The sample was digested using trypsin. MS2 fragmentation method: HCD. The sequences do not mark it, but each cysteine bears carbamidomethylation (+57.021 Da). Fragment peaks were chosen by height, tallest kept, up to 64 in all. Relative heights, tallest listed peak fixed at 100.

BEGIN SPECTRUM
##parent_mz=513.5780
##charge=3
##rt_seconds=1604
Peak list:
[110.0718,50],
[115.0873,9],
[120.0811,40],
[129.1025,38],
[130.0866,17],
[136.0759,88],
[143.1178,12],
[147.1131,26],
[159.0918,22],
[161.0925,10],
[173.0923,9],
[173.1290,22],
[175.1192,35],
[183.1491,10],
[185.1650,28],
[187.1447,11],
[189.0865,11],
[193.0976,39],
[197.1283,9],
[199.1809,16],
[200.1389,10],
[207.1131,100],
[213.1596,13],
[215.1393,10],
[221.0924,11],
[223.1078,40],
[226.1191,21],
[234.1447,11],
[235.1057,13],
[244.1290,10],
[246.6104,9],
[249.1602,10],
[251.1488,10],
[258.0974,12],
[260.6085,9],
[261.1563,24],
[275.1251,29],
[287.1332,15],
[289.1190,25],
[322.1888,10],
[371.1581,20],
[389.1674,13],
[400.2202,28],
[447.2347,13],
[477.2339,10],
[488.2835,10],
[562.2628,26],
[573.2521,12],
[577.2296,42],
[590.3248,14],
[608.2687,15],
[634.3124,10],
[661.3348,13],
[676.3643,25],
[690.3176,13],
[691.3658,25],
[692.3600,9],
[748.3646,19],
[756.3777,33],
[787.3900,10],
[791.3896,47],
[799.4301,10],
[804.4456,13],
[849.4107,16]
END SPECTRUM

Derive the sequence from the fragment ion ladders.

A neutral mass of 1537.712 Da follows from the precursor at m/z 513.5780 with charge 3+.

From the C-terminus, the y series, with water plus one proton (19.018) as its origin:
y1 147.1131: +128.0953 = K
y2 261.1563: +114.0432 = N
y3 447.2347: +186.0784 = W
y4 562.2628: +115.0281 = D
y5 661.3348: +99.0720 = V
y6 748.3646: +87.0298 = S
y7 849.4107: +101.0461 = T
Between the last y ion and the whole peptide (MH+): 689.31 = a gap of unknown composition

b ladder (N-terminus first), start = proton (1.007):
b2 275.1251: +274.1178 = possibly H + H
b3 389.1674: +114.0423 = N
b5 577.2296: +188.0622 = a gap (could be G + M, or S + T, in either order)
b6 690.3176: +113.0880 = L/I

What the steps support is [gap 274.1178]N[gap 188.0622]LTSVDWNK; they leave the rest open. L stands for leucine or isoleucine, which have the same mass.

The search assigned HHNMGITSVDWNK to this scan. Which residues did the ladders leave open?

274.1178 Da is HH, whose residues add up to 274.118.
188.0622 Da is MG, whose residues add up to 188.062.
Its calculated mass is 1537.710 Da, and the precursor gives 1537.712.

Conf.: 0.99
Ion assignments:
y1+	147.11
y2+	261.16
y3+	447.23
y4+	562.26
y5+	661.33
y6+	748.36
y7+	849.41
b2+	275.13
b3+	389.17
b4++	260.61
b5+	577.23
b5++	289.12
b6+	690.32
y1-H2O+	129.10
y1-NH3+	130.09
y2-NH3+	244.13
b3-H2O+	371.16
imm. H	110.07
imm. W	159.09